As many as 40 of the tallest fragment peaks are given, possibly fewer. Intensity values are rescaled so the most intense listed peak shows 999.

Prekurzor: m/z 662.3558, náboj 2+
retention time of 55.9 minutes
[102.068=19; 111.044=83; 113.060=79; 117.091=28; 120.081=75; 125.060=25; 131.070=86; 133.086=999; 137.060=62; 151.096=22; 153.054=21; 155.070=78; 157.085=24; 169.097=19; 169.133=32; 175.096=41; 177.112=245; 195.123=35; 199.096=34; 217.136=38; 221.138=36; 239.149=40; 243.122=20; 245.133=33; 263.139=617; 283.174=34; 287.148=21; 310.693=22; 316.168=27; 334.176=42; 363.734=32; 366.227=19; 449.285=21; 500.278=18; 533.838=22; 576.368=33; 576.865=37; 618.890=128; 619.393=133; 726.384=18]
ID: LMAVESLVFAPF, probability 50%
Observed mass: 1322.697 Da
Fragment annotation: 263.139 (y2), 334.176 (y3), 245.133 (b2), 316.168 (b3), 726.384 (b7-H2O), 217.136 (a2), 120.081 (F immonium)

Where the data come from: Sampled organism(s): Arabidopsis thaliana. The sample: material: anthers; time: flower stage 12-15; genotype: QQS overexpression (35S:QQS-Flag); extract: anti-FLAG immunoprecipitation. The sample was digested using trypsin. Recorded with HCD fragmentation (instrument: LTQ).